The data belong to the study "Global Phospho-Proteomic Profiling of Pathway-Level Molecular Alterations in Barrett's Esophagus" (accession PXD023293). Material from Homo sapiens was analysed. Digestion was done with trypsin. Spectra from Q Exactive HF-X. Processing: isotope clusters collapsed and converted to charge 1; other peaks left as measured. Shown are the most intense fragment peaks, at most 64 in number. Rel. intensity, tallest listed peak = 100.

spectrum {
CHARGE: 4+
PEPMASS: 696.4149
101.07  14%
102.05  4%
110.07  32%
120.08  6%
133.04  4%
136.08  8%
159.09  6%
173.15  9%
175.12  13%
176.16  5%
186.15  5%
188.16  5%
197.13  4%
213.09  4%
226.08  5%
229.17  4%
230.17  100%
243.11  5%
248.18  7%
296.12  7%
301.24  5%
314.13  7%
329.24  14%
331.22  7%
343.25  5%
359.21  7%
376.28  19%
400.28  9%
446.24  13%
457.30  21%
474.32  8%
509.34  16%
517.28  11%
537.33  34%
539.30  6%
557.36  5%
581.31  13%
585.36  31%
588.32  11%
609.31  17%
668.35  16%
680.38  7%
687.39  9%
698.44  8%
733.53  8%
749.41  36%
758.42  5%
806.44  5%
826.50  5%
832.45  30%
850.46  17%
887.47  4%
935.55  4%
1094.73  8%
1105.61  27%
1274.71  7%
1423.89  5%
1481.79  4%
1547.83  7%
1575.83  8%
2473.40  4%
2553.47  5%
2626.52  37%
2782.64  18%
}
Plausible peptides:
* [TMT6plex]-TGEAVAEK[TMT6plex]DSEITFIK[TMT6plex]K[TMT6plex] [90%]
Mods: a TMT 6/10/11-plex tag on the N-terminus, a TMT 6/10/11-plex tag on K8, a TMT 6/10/11-plex tag on K16 and a TMT 6/10/11-plex tag on K17; Calculated monoisotopic mass: 2781.6299 Da; Precursor error: +0.2 ppm; Bond coverage: 11 of 16; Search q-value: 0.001; Taxon: Homo sapiens; Measured neutral mass: 2781.630 Da
Peak annotations: imm. E at 102.05 | imm. F at 120.08 | tag ion at 230.17 | b1 at 331.22 | y1 at 376.28 | b3 at 517.28 | b4 at 588.32 | b9^2 at 680.38 | b5 at 687.39 | y2 at 733.53 | b6 at 758.42 | b7 at 887.47 | y5 at 1094.73 | y8 at 1423.89 | a11 at 1547.83 | b11 at 1575.83 | precursor at 2782.64